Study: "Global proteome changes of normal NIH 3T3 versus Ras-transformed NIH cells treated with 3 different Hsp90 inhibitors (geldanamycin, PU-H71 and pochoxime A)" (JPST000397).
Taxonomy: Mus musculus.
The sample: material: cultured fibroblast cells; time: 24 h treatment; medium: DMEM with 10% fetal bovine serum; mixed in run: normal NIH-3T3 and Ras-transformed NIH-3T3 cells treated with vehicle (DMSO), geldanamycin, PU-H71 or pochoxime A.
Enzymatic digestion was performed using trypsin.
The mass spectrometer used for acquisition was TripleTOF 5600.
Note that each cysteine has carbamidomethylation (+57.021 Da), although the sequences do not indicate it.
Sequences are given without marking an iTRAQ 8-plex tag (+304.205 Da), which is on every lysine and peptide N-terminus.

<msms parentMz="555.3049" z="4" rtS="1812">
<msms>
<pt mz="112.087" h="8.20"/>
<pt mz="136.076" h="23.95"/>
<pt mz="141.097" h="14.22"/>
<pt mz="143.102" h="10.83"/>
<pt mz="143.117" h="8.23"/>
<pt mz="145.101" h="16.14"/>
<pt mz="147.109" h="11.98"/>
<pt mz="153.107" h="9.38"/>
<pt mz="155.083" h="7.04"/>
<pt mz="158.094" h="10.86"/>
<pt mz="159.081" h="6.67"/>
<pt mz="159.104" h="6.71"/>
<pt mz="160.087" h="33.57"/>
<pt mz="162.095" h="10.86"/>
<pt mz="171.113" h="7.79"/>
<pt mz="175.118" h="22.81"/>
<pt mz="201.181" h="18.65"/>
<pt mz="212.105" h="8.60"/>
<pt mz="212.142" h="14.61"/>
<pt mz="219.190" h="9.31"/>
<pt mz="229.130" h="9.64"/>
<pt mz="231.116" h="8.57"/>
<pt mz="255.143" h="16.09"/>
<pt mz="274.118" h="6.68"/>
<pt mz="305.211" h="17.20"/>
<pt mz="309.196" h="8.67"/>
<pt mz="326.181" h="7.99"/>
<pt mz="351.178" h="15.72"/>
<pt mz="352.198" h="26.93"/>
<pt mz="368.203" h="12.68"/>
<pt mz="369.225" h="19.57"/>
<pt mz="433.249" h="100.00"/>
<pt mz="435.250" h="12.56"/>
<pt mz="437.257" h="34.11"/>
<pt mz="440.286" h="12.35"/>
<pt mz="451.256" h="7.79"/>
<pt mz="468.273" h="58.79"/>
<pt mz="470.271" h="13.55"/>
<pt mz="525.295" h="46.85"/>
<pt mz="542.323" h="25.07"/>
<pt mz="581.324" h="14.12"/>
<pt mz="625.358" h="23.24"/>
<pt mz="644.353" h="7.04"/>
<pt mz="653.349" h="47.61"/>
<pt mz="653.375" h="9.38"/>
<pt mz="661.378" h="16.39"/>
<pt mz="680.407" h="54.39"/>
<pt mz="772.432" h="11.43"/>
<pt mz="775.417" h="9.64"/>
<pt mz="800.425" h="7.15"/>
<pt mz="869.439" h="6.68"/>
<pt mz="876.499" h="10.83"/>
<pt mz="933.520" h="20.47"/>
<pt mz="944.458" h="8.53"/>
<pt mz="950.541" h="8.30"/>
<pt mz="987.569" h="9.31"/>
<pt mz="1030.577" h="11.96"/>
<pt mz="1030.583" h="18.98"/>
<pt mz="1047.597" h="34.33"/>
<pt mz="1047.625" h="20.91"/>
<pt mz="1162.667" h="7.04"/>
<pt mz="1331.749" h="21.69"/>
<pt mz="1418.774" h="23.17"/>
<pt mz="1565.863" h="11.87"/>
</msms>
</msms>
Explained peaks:
  175.118 y1 +R
  369.225 y3 +PP
  470.271 y4 +T
  680.407 y6 +PI
  950.541 y9 +GGR
  1047.597 y10 +P
  581.324 y11 2+ +N
  1331.749 y13 +GL
  1418.774 y14 +S
  1565.863 y15 +F
  468.273 b1 +Y
  525.295 b2 +G
  653.349 b3 +Q
  800.425 b4 +F
  158.094 y1-NH3
  255.143 y2-NH3
  352.198 y3-NH3
  876.499 y8-NH3
  933.520 y9-NH3
  1030.577 y10-NH3
  869.439 b5-H2O
  440.286 a1
  625.358 a3
  772.432 a4
  143.117 int(GL-CO)
  155.083 int(PG)
  171.113 int(GL)
  368.203 int(PGGR)
  112.087 immonium R-NH3
  136.076 immonium Y
  305.211 intact tag
Possible sequences: {"YGQFSGLNPGGRPITPPR": "99%"}
Monoisotopic mass: 2217.1961 Da
Matched intensity: 55%
Protein match: Serine/threonine-protein phosphatase PP1-alpha catalytic subunit (Ppp1ca, P62137)
Protein positions: 306-323
Species: Mus musculus
Precursor neutral mass: 2217.190 Da